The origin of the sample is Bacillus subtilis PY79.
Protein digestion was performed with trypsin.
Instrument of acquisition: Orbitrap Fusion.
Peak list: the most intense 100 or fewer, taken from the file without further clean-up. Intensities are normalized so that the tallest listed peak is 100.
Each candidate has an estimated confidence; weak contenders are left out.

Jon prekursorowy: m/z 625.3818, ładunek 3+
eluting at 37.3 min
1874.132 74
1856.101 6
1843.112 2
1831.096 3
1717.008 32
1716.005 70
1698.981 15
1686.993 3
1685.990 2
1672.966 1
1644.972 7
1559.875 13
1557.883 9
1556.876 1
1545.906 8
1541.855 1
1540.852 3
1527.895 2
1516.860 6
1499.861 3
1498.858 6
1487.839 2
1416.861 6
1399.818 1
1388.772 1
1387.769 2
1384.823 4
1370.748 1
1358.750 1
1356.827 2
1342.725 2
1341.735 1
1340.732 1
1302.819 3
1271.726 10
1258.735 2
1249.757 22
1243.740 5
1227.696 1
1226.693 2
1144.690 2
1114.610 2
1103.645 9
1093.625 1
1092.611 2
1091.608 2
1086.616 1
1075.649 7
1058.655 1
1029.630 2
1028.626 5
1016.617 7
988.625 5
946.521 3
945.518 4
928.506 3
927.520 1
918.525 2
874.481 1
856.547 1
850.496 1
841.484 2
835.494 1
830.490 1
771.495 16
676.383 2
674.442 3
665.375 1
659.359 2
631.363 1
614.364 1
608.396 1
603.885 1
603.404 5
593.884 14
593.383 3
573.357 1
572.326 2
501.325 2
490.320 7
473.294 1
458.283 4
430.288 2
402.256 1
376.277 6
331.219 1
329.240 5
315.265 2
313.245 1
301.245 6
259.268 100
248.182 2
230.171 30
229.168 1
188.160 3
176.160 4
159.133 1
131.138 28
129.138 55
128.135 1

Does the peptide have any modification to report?
Yes, record a TMT 6/10/11-plex tag on the N-terminus, a TMT 6/10/11-plex tag on K5 and a TMT 6/10/11-plex tag on K11.

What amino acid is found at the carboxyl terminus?
That is lysine (K).

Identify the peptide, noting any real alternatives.
1. (+229.16)-VENSK(+229.16)SPALNK(+229.16), probability 0.99

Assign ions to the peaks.
prec = 1874.132, tag reporter = 129.138, intact tag = 230.171, tag reporter = 131.138, y5 = 771.495, b6 = 1103.645, y10 = 1545.906, a6 = 1075.649, y2 = 490.320, b5 = 1016.617, y1 = 376.277, y9 = 1416.861, b10 = 1498.858, a1 = 301.245, a5 = 988.625, b1 = 329.240, y3 = 603.404, b2 = 458.283, b9 = 1384.823, b10 M+1 = 1499.861, y8 = 1302.819, y4 = 674.442, b3 = 572.326, a9 = 1356.827, b4 = 659.359, a2 = 430.288, y10-H2O = 1527.895, tag reporter = 128.135, y2-NH3 = 473.294, a4 = 631.363, b6-NH3 = 1086.616, y7++ = 608.396

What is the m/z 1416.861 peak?
m/z 1416.861 represents y9, namely the last 9 residues (NSKSPALNK), charge 1+.